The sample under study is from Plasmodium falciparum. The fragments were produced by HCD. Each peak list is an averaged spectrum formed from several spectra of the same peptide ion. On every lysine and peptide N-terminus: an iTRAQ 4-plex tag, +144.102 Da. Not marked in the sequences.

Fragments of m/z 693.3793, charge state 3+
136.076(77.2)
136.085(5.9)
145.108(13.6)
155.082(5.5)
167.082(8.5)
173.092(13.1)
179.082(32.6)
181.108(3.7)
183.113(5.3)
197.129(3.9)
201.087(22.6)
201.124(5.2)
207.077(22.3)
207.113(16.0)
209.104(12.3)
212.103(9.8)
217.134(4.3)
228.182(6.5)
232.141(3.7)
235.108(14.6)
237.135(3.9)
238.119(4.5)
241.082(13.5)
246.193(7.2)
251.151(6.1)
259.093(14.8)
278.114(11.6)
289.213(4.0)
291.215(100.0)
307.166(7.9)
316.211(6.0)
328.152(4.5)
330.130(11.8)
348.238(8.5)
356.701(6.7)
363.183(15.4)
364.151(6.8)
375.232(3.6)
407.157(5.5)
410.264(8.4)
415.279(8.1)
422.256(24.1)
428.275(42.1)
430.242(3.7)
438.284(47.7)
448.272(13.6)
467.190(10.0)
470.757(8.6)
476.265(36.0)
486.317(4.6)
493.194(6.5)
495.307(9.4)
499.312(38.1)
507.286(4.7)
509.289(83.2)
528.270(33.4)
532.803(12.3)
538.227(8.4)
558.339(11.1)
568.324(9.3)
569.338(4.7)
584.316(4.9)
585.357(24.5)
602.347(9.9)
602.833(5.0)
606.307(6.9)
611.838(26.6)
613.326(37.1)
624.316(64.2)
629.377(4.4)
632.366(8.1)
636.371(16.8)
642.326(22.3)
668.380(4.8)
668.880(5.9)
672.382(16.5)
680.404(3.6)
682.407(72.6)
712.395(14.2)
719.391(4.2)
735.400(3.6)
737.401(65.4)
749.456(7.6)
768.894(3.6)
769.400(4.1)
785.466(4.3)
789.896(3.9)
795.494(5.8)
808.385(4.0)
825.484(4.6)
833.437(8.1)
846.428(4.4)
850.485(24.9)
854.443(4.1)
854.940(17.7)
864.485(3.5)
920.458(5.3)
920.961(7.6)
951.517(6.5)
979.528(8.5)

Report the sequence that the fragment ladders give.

Precursor m/z = 693.3793, charge = 3+, neutral mass = 2077.116 Da.

Reading the y ions from the C-terminus, with water plus a proton (19.018) as the start:
y1 291.215: +272.197 = K(+144.10)
y2 438.284: +147.069 = F
y3 585.357: +147.073 = F
y4 682.407: +97.050 = P
y5 795.494: +113.087 = L/I
Final y -> MH+: 1282.63 = an unread stretch

b series (read from the N-terminus; start 1.007, a proton):
b1 232.141: +231.134 = S with the terminal +144.10
b2 363.183: +131.042 = M
b3 476.265: +113.082 = L/I
b4 613.326: +137.061 = H
b5 712.395: +99.069 = V
b6 825.484: +113.089 = L/I

From b 825.484, y 795.494 and the neutral mass: 458.15 = an unread stretch

Sequence with mass gaps: SMLHVL[458.15]LPFFK. L stands for leucine or isoleucine, which have the same mass.

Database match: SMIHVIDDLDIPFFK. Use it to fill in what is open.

DDLD accounts for the 458.15 gap (calc. 458.165).
Calculated mass 2077.116 Da; observed 2077.116 Da.

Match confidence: confident
Identified fragments: 145.108 cleaved tag | 232.141 b1 | 291.215 y1 | 307.166 b4^2 | 356.701 b5^2 | 363.183 b2 | 438.284 y2 | 448.272 a3 | 470.757 b7^2 | 476.265 b3 | 528.270 b8^2 | 568.324 y3-NH3 | 585.357 y3 | 613.326 b4 | 642.326 b10^2 | 682.407 y4 | 712.395 b5 | 795.494 y5 | 825.484 b6